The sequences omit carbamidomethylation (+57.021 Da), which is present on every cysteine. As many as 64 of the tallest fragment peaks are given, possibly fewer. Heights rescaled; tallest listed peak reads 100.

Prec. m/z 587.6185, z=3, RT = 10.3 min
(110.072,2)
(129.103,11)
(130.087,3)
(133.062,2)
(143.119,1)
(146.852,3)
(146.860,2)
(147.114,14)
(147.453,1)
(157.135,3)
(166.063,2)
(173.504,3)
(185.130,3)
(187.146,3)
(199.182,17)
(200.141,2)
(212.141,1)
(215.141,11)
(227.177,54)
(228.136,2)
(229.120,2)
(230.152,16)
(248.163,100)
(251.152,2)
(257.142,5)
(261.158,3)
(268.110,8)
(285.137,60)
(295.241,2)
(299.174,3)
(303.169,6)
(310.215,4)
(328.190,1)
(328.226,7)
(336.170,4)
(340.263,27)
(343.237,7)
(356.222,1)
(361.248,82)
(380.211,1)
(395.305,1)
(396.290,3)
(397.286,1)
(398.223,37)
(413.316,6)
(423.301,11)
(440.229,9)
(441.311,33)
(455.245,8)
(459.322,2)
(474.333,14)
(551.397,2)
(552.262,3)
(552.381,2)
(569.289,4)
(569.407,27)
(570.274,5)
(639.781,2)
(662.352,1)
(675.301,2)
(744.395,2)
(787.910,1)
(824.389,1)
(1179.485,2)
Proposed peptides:
1. IANIAVDGDDDN[+0.9840]GTNKK, 0.65
2. IANIAVDGDDDNGTN[+0.9840]KK, 0.15
3. other, 0.20
The fragments leave the site open.
Marked peaks (first sequence): y1 (147.114) | y1-H2O (129.103) | y1-NH3 (130.087) | b3 (299.174) | b2 (185.130) | a2 (157.135) | y13++ (675.301) | y11 (1179.485) | y12++ (639.781) | y16++ (824.389) | y6 (662.352)

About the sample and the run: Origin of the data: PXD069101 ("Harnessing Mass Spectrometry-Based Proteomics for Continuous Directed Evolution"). In terms of species, the sample is from Saccharomyces cerevisiae. The sample: method: nano C18 LC, Orbitrap Fusion DDA, label-free. Digestion of the proteins employed trypsin. Note that fragmentation was by HCD.